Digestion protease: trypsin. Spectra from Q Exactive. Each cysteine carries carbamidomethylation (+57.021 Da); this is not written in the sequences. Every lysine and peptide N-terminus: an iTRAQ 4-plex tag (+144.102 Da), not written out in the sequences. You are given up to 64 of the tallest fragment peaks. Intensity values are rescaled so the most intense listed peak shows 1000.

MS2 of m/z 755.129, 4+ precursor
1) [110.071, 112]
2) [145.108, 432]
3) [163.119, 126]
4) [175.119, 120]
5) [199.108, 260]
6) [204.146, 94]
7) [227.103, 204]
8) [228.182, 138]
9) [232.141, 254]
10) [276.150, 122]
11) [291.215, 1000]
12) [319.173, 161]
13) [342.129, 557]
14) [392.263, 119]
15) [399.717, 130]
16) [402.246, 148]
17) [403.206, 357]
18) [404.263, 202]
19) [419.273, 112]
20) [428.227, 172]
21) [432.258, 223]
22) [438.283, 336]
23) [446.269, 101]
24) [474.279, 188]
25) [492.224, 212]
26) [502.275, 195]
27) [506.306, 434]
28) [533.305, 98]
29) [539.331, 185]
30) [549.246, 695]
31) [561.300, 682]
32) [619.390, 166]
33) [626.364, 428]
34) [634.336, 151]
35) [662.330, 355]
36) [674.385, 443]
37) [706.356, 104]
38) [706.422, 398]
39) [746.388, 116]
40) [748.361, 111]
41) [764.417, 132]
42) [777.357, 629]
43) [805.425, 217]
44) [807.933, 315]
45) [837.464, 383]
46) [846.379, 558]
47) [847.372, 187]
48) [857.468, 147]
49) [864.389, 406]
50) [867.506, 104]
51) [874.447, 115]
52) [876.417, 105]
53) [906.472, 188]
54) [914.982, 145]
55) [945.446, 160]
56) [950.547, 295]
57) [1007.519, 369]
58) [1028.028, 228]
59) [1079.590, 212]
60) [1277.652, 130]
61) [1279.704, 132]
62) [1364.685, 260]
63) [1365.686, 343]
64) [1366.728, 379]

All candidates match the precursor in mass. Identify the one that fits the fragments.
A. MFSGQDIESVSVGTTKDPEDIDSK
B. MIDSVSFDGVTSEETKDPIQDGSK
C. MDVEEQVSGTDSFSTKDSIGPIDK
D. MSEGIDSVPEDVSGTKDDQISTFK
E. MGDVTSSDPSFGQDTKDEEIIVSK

Candidate D.

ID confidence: near certain, 99%
Marked peaks: 291.215 [y1 +K], 438.283 [y2 +F], 539.331 [y3 +T], 626.364 [y4 +S], 867.506 [y6 +QI], 764.417 [y11++], 807.933 [y12++ +S], 857.468 [y13++ +V], 914.982 [y14++ +D], 1028.028 [y16++ +PE], 276.150 [b1 +M], 492.224 [b3 +SE], 549.246 [b4 +G], 662.330 [b5 +I], 777.357 [b6 +D], 864.389 [b7 +S], 906.472 [y14-NH3++], 846.379 [b7-H2O], 945.446 [b8-H2O], 634.336 [a5], 342.129 [PED internal], 145.108 [cleaved tag]